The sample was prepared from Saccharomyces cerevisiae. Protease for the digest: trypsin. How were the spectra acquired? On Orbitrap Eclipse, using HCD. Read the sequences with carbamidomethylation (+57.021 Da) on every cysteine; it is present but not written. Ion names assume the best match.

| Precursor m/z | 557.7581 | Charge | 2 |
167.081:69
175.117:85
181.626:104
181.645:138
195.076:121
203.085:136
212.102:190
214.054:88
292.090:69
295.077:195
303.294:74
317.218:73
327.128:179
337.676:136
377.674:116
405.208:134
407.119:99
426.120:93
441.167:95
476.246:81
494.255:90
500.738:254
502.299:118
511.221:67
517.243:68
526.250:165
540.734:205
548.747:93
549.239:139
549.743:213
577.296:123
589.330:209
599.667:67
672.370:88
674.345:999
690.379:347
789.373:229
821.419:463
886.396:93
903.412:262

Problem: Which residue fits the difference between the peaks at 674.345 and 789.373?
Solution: The spacing comes out at 115.028. That corresponds to aspartate (D), residue mass 115.027.

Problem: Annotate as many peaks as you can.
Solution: y1 175.117 | b2-17 195.076 | b2 212.102 | internal PND 327.128 | y6^2+ 337.676 | y3 405.208 | b4 441.167 | y4 476.246 | y9^2+ 500.738 | p-18^2+ 548.747 | p-17^2+ 549.239 | y5 577.296 | y6 674.345 | y7 789.373 | y8-17 886.396 | y8 903.412

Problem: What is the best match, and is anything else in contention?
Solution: NPNDPTATER
Conf.: very strong
Looks chimeric with: M[Oxidation]M[Oxidation]MTSGQAVK, charge 2, m/z 558.25; its peaks: b2 295.077 | y3 317.218 | b3 426.120 | y5 502.299 | y6 589.330 | y7 690.379 | y8 821.419